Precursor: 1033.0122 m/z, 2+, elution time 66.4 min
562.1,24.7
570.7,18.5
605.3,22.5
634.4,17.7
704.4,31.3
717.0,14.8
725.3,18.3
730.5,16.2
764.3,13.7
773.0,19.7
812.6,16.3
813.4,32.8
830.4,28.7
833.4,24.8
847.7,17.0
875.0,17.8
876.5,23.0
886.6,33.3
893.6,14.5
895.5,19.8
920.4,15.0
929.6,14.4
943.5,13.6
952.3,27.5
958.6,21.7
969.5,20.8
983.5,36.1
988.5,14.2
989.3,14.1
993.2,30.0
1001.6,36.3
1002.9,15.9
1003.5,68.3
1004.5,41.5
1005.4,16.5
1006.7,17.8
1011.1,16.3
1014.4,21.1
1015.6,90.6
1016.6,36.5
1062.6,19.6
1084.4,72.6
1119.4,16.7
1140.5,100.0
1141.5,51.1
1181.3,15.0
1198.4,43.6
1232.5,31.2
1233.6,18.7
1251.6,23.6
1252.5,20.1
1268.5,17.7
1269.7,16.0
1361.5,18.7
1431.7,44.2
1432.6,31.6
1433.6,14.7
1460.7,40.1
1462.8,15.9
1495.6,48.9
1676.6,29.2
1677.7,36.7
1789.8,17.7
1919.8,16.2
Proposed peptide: YLEDLYQHGIEVTDIEK
Confidence: 99%
Calculated monoisotopic mass: 2064.0052 Da | Bond coverage: 9 of 16 | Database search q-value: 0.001 | Residues whose order the peaks leave open: Y1-L5, Y6-Q7, T13-D14, E16-K17
Annotation:
562.1,24.7 ?
570.7,18.5 y10^2
605.3,22.5 y5
634.4,17.7 b5
704.4,31.3 y6
717.0,14.8 ?
725.3,18.3 ?
730.5,16.2 ?
764.3,13.7 ?
773.0,19.7 ?
812.6,16.3 ?
813.4,32.8 ?
830.4,28.7 ?
833.4,24.8 y7
847.7,17.0 ?
875.0,17.8 ?
876.5,23.0 ?
886.6,33.3 ?
893.6,14.5 ?
895.5,19.8 ?
920.4,15.0 ?
929.6,14.4 ?
943.5,13.6 ?
952.3,27.5 ?
958.6,21.7 ?
969.5,20.8 ?
983.5,36.1 ?
988.5,14.2 ?
989.3,14.1 ?
993.2,30.0 ?
1001.6,36.3 ?
1002.9,15.9 ?
1003.5,68.3 y9
1004.5,41.5 y9 M+1
1005.4,16.5 ?
1006.7,17.8 ?
1011.1,16.3 ?
1014.4,21.1 ?
1015.6,90.6 ?
1016.6,36.5 ?
1062.6,19.6 b8
1084.4,72.6 ?
1119.4,16.7 b9
1140.5,100.0 y10
1141.5,51.1 y10 M+1
1181.3,15.0 ?
1198.4,43.6 ?
1232.5,31.2 b10
1233.6,18.7 b10 M+1
1251.6,23.6 y11-17
1252.5,20.1 y11-17 M+1
1268.5,17.7 ?
1269.7,16.0 ?
1361.5,18.7 ?
1431.7,44.2 y12
1432.6,31.6 y12 M+1
1433.6,14.7 ?
1460.7,40.1 b12
1462.8,15.9 ?
1495.6,48.9 ?
1676.6,29.2 b14
1677.7,36.7 b14 M+1
1789.8,17.7 b15
1919.8,16.2 ?

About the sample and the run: Peptides were produced with trypsin as the protease. The spectra come from LTQ Orbitrap Velos, and fragmentation was by CID. Fragments were measured at unit resolution, so match them within 0.5 m/z.